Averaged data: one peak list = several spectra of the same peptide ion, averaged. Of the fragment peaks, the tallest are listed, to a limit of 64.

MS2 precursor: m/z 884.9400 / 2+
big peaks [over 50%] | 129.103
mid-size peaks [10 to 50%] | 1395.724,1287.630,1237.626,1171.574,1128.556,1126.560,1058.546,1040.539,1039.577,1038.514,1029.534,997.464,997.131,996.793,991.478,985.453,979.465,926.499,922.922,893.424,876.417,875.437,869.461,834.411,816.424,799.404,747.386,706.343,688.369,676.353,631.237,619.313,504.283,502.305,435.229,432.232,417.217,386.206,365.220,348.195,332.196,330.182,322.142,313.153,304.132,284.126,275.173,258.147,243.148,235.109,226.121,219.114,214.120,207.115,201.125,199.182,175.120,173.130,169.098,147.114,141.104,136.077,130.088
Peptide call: SNK[+43.9898]PFIYQAPFPMGK
Confidence in the match: almost certain
Alternatives: -
Share of listed intensity explained: 22%; Bonds covered: 6 of 14; Protein match: Fumarate hydratase class I, anaerobic (fumB, P14407); Position in protein: 2-16; Organism: Escherichia coli; Order taken from the database: S1-K3, P4-I6, Y7-Q8, P10-F11, P12-G14
What each peak is: 129.103: y1-H2O | 432.232: y4 | 1395.724: y12 | 676.353: y6 | 147.114: y1 | 130.088: y1-NH3 | 1038.514: y9 | 136.077: imm. Y | 747.386: y7

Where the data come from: Source organism: Escherichia coli. Fragmentation type: HCD.